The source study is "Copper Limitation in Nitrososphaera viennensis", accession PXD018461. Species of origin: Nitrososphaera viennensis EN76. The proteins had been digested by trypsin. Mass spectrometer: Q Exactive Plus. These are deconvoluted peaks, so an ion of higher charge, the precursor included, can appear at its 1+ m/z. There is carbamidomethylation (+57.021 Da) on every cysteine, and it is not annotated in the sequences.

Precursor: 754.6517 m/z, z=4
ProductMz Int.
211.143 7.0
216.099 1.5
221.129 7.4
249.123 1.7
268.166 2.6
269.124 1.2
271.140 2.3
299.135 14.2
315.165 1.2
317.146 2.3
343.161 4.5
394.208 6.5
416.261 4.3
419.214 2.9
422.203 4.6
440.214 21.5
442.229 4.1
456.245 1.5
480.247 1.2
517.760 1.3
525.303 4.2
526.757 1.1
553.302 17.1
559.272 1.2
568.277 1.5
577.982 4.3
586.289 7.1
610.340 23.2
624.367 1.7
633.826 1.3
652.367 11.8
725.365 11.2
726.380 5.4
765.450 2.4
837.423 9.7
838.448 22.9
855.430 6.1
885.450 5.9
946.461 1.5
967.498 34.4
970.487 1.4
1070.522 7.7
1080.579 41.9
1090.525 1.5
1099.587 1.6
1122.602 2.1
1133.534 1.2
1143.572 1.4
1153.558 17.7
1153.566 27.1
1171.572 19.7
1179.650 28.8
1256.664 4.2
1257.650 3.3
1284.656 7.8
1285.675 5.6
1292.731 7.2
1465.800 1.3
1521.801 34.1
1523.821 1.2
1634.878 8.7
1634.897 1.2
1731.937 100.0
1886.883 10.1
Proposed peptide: AGSTPTRVDGQTIPLGGDIVLELDGHQIR 0.99
PTMs: none
Chemical formula: C129H215N39O44
Explained intensity: 77%
Bonds covered: 16 of 28
Protein match: Putative 2-alkenal reductase (NVIE_011300, A0A060HP70)
Position in protein: 332-360
Organism: Nitrososphaera viennensis
Precursor neutral mass: 3014.578 Da
Order not fixed by the main ion series: A1-S3, P5-D9, G10-Q11, G16-D18, G25-H26, Q27-R29
Peak labels: y3 = 416.261 | y5 = 610.340 | y6 = 725.365 | y7 = 838.448 | y8 = 967.498 | y9 = 1080.579 | y10 = 1179.650 | y11 = 1292.731 | y14 = 1521.801 | y15 = 1634.878 | y16 = 1731.937 | y16(3+) = 577.982 | b3 = 216.099 | b4 = 317.146 | b9 = 885.450 | b11 = 1070.522 | b12 = 1171.572 | b12(2+) = 586.289 | b13 = 1284.656 | b4-H2O = 299.135 | b11-H2O(2+) = 526.757 | b12-H2O = 1153.558 | b13-H2O(2+) = 633.826 | a12 = 1143.572 | a13 = 1256.664 | int IP = 211.143 | int PLG = 268.166 | int GSTP = 343.161 | int PLGGD = 440.214 | int PLGGDI = 553.302